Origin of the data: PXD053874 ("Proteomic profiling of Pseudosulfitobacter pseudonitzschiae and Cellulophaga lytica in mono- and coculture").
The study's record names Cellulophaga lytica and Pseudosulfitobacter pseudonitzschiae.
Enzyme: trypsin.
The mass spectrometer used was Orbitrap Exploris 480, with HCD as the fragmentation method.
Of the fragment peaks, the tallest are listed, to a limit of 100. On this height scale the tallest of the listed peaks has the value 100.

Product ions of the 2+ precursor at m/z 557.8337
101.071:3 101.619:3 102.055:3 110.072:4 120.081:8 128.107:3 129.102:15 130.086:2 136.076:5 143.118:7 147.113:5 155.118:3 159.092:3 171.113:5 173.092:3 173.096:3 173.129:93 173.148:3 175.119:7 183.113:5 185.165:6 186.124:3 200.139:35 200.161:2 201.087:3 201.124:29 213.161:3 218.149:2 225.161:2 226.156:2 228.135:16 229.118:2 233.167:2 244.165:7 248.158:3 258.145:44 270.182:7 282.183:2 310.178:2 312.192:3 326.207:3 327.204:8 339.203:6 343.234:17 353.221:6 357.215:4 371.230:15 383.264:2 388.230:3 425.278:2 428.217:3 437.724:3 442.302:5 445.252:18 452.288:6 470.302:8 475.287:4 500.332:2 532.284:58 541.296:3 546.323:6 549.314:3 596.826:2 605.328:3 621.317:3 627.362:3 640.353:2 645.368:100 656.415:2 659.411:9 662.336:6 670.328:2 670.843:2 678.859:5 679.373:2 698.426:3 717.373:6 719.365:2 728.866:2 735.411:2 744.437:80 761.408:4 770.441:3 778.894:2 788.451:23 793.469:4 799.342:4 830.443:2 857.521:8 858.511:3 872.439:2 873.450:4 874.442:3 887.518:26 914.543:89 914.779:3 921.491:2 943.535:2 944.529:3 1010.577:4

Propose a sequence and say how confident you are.
SIGLVLSGGGVR
P(correct): 99%
Alternatives: n/a

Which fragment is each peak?
175.119 (y1); 388.230 (y4); 445.252 (y5); 532.284 (y6); 645.368 (y7); 744.437 (y8); 857.521 (y9); 914.543 (y10); 201.124 (b2); 258.145 (b3); 371.230 (b4); 470.302 (b5); 627.362 (y7-18); 183.113 (b2-18); 353.221 (b4-18); 452.288 (b5-18); 173.129 (a2); 343.234 (a4); 442.302 (a5); 549.314 (prec-17(2+)); 143.118 (int. IG-28); 171.113 (int. IG); 185.165 (int. LV-28); 213.161 (int. LV); 270.182 (int. GLV); 357.215 (int. VLSG); 383.264 (int. IGLV)

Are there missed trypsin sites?
Count: 0.

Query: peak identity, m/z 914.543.
Ion y10 is the peak at m/z 914.543: the last 10 residues (GLVLSGGGVR), charge 1+.